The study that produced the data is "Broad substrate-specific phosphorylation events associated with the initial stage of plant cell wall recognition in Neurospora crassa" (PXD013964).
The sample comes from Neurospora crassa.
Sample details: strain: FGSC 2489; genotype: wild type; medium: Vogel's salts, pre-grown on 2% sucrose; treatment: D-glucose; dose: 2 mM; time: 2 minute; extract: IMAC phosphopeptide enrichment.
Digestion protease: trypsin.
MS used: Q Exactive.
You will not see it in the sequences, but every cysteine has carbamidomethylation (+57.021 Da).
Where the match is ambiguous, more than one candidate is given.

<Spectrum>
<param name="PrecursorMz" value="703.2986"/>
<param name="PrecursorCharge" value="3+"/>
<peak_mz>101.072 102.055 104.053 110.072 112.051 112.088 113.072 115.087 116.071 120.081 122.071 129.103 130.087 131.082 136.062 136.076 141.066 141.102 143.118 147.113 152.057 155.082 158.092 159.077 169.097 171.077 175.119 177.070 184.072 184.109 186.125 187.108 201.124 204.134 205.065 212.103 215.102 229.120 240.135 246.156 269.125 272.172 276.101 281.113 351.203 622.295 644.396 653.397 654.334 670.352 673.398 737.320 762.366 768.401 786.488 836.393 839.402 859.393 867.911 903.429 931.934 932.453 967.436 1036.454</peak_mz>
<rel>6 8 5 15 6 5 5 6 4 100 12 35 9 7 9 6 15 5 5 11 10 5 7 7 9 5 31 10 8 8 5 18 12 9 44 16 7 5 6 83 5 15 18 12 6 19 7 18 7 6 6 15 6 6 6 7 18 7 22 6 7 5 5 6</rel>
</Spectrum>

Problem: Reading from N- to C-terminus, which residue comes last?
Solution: That is arginine (R).

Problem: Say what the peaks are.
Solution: 120.081: imm F, 246.156: y2, 205.065: b2, 175.119: y1, 867.911: y16-98^2, 622.295: y5, 276.101: b3, 187.108: internal VD-28, 839.402: y15-98^2, 212.103: b3-64, 737.320: y6, 110.072: imm H, 141.066: b2-64, 177.070: a2, 931.934: y18-98^2, 836.393: y7, 158.092: y1-17, 215.102: internal VD, 762.366: y13-98^2, 903.429: y17-98^2, 1036.454: y9-98, 269.125: b4-64, 104.053: imm M, 155.082: internal GP, 967.436: y8, 112.088: imm R-17

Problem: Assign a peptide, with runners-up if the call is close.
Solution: M(+15.99)GAGPGPRPHS(+79.97)MVDFNDAR (99%)

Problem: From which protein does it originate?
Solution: Uncharacterized protein (NCU00541, V5IQL3), residues 95 to 113.

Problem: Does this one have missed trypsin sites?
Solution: No missed sites.